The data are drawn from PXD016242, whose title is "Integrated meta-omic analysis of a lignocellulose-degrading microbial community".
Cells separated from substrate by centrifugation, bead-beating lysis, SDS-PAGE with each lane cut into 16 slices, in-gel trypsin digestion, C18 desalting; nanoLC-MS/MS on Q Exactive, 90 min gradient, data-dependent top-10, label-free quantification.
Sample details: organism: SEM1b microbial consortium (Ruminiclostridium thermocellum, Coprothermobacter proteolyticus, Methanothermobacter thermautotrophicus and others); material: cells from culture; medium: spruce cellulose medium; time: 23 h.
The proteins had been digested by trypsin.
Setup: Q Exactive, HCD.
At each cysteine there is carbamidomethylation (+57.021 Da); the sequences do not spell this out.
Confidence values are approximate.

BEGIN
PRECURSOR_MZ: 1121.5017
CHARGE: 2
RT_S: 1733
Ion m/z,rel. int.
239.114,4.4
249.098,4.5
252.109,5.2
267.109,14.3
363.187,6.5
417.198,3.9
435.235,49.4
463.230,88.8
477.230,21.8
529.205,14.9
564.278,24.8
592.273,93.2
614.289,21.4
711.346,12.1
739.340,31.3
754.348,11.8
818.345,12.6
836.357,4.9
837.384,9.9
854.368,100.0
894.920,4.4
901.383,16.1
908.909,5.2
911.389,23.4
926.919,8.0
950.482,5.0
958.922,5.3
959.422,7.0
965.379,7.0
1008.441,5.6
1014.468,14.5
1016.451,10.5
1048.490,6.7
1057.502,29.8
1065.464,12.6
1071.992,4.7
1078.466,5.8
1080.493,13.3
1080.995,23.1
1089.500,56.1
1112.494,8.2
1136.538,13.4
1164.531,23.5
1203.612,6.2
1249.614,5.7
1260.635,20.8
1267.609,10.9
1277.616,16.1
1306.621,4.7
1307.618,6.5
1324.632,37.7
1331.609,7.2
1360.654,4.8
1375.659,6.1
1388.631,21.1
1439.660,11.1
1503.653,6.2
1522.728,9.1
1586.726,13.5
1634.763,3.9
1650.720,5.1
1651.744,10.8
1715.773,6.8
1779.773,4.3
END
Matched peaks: 363.19: y3 +TDK; 477.23: y4 +N; 614.29: y5 +H; 818.35: y7 +GM[+15.9949]; 965.38: y8 +M[+15.9949]; 1078.47: y9 +I; 1331.61: y12 +PGV; 1388.63: y13 +G; 1503.65: y14 +D; 1650.72: y15 +F; 1779.77: y16 +E; 958.92: y17 2+ +H; 463.23: b4; 592.27: b5 +E; 739.34: b6 +F; 854.37: b7 +D; 911.39: b8 +G; 1008.44: b9 +P; 1065.46: b10 +G; 1164.53: b11 +V; 1277.62: b12 +I; 754.35: y7-CH4SO; 901.38: y8-CH4SO; 1014.47: y9-CH4SO; 1267.61: y12-CH4SO; 1324.63: y13-CH4SO; 1439.66: y14-CH4SO; 1586.73: y15-CH4SO; 1715.77: y16-CH4SO; 926.92: y17-CH4SO 2+; 836.36: b7-H2O; 1360.65: b13-CH4SO; 435.24: a4; 564.28: a5; 711.35: a6; 1136.54: a11; 1249.61: a12; 1089.50: prec-CH4SO 2+; 1112.49: prec-H2O 2+; 239.11: int. HE-CO; 249.10: int. HE-H2O; 252.11: int. HN; 267.11: int. HE; 529.21: int. HEFD; 959.42: y17 2+ 13C
Suggested sequence: [-17.0265]-QTIHEFDGPGVIM[+15.9949]GM[+15.9949]HNTDK
ID confidence: confident
Modifications: cyclisation to pyroglutamate on the N-terminus, oxidation on M13 and oxidation on M15
Explained intensity: 83%
Bond coverage: 14 of 19
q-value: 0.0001
Protein's organism: Acetivibrio thermocellus
Measured neutral mass: 2240.989 Da